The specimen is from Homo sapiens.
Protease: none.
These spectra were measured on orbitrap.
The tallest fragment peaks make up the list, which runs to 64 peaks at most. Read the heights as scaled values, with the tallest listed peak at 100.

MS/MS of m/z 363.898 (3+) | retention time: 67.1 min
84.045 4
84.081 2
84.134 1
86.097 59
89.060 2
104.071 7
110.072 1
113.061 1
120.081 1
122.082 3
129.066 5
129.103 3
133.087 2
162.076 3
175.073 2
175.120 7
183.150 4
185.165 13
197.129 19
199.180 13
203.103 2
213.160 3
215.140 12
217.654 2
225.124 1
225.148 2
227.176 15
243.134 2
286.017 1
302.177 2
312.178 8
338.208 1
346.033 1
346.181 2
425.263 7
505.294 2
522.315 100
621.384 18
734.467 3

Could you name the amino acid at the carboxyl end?
Arginine, i.e. R.

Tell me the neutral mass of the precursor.
The expression (m/z − 1.00728) × 3 evaluates to 1088.672 Da.

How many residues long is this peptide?
9 amino acid residues.

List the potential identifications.
EIILVPIHR, firm, 99%

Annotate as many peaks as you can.
522.315 y4, 86.097 imm(L/I), 197.129 int. VP, 621.384 y5, 227.176 int. II, 185.165 int. LV-CO, 199.180 int. II-CO, 215.140 a2, 312.178 y2, 175.120 y1, 425.263 y3, 84.045 imm(E-H2O), 734.467 y6, 213.160 int. LV, 243.134 b2, 505.294 y4-NH3, 110.072 imm(H), 225.124 b2-H2O, 338.208 b3-H2O